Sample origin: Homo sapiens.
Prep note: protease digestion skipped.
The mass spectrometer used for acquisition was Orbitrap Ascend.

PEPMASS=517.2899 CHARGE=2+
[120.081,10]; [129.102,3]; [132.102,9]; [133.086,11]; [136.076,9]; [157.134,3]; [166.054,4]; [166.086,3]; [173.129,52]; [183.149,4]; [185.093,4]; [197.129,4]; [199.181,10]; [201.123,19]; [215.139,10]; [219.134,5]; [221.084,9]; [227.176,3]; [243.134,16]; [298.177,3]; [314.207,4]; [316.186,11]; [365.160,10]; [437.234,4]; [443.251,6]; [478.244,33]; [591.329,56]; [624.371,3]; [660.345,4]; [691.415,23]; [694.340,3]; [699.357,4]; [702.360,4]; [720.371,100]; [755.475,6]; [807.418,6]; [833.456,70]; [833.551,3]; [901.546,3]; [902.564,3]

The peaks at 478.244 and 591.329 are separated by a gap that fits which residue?
Delta = 113.085; match: leucine or isoleucine (L/I) (residue mass 113.084).

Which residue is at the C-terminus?
R (arginine).

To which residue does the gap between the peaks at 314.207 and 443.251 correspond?
It works out to 129.044, which fits glutamate (E) (residue mass 129.043).

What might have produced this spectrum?
- SLIEIICSR [very high, 99%]

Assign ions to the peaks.
a2 173.129; int. LI-28 199.181; b2 201.123; int. IE-28 215.139; int. LI 227.176; int. IE 243.134; b3 314.207; y3 365.160; b4 443.251; y4 478.244; y5 591.329; y6-18 702.360; y6 720.371; y7 833.456

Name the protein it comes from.
Annexin A2 (ANXA2, P07355), residues 127 to 135 (shared; other genes: 1).